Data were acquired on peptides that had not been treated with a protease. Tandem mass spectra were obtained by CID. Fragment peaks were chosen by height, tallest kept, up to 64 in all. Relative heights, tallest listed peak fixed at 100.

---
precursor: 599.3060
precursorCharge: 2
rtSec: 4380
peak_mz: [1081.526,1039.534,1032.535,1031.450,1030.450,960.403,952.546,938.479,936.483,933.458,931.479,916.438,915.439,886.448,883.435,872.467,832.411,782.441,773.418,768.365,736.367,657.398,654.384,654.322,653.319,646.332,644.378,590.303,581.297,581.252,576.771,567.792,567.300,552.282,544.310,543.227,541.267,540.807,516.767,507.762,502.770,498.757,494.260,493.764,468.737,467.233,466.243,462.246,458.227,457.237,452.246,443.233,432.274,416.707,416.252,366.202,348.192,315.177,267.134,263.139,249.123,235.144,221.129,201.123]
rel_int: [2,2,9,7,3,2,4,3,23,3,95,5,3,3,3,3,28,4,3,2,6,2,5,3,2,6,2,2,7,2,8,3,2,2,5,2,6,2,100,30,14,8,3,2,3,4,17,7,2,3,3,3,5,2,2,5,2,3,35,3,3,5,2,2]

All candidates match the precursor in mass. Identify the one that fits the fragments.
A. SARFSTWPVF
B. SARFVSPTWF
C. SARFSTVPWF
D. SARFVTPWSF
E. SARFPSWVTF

Answer: E, SARFPSWVTF.

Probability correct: 0.99
Ions assigned: 267.134 (y2), 366.202 (y3), 552.282 (y4), 736.367 (y6), 883.435 (y7), 1039.534 (y8), 315.177 (b3), 462.246 (b4), 646.332 (b6), 832.411 (b7), 416.707 (b7++), 931.479 (b8), 466.243 (b8++), 1032.535 (b9), 516.767 (b9++), 249.123 (y2-H2O), 348.192 (y3-H2O), 457.237 (b8-H2O++), 507.762 (b9-H2O++), 590.303 (prec-H2O++), 201.123 (int(VT))